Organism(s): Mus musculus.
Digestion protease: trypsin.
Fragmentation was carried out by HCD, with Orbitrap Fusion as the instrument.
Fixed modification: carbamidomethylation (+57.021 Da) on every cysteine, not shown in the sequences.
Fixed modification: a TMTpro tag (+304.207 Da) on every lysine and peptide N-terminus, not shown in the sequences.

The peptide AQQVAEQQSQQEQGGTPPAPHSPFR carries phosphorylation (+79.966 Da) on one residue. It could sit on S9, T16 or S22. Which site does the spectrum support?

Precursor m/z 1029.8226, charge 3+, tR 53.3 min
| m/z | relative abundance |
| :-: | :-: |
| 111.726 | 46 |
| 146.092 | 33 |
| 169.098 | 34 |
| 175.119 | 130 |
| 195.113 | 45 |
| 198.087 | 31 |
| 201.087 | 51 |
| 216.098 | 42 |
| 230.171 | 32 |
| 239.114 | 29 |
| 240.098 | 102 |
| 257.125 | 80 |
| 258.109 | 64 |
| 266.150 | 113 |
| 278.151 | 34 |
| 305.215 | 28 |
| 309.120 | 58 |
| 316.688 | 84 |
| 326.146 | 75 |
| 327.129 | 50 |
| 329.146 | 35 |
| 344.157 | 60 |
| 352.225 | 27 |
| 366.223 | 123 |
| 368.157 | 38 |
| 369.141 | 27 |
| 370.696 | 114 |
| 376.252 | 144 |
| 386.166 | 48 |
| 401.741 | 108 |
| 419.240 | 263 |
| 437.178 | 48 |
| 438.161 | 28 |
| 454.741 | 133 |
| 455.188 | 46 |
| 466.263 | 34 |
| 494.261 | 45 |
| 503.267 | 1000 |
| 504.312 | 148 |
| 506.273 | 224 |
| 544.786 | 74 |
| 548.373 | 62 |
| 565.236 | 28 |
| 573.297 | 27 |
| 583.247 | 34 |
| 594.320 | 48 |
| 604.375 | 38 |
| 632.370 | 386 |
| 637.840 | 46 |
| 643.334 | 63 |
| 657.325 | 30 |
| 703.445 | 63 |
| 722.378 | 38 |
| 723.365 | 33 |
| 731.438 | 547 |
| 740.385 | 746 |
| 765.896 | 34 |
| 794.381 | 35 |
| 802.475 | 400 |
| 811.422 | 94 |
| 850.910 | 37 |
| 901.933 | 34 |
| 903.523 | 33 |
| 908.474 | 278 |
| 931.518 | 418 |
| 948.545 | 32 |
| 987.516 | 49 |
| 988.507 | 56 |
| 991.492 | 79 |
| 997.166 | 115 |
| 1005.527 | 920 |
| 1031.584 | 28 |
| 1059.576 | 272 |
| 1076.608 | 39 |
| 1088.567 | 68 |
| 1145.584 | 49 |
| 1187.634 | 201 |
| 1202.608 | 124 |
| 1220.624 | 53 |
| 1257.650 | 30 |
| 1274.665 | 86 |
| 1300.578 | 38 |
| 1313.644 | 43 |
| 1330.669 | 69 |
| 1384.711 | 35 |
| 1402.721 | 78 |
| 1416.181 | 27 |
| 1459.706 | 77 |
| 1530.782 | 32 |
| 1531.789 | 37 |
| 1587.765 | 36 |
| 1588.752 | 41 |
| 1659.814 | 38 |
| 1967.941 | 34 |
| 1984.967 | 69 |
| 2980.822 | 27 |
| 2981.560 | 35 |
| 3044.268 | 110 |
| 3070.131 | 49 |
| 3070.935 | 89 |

Localized to T16: AQQVAEQQSQQEQGGT[+79.9663]PPAPHSPFR. y(9)++ at 503.267, y(6) at 740.385 and y(9) at 1005.527 can be explained by T16 but not by S22. The ions b(9) at 1274.665, y(12) at 1300.578 and b(10) at 1402.721 fit T16 and not S9.

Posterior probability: 0.99
Ion assignments: 175.119 y(1), 419.240 y(3), 506.273 y(4), 643.334 y(5), 740.385 y(6), 370.696 y(6)++, 811.422 y(7), 908.474 y(8), 454.741 y(8)++, 1005.527 y(9), 503.267 y(9)++, 1300.578 y(12), 376.252 b(1), 504.312 b(2), 632.370 b(3), 731.438 b(4), 802.475 b(5), 931.518 b(6), 1059.576 b(7), 1187.634 b(8), 1274.665 b(9), 1402.721 b(10), 1530.782 b(11), 1659.814 b(12), 722.378 y(6)-H2O, 723.365 y(6)-NH3, 987.516 y(9)-H2O, 988.507 y(9)-NH3, 494.261 y(9)-H2O++, 1088.567 y(10)-H3PO4, 544.786 y(10)-H3PO4++, 1145.584 y(11)-H3PO4, 573.297 y(11)-H3PO4++, 1202.608 y(12)-H3PO4, 1330.669 y(13)-H3PO4, 1459.706 y(14)-H3PO4, 1587.765 y(15)-H3PO4, 901.933 y(17)-H3PO4++, 1257.650 b(9)-NH3, 1384.711 b(10)-H2O, 1984.967 b(16)-H3PO4, 604.375 a(3), 703.445 a(4), 903.523 a(6), 1031.584 a(7), 997.166 p-H3PO4+++, 169.098 int PA, 195.113 int PP, 198.087 int QS-H2O, 201.087 int AE, 216.098 int QS, 240.098 int EQ-H2O, 257.125 int QQ, 258.109 int EQ, 266.150 int PPA, 326.146 int QQS-H2O, 329.146 int AEQ, 344.157 int QQS, 368.157 int EQQ-H2O, 386.166 int EQQ, 305.215 cleaved tag, 1531.789 b(11) iso1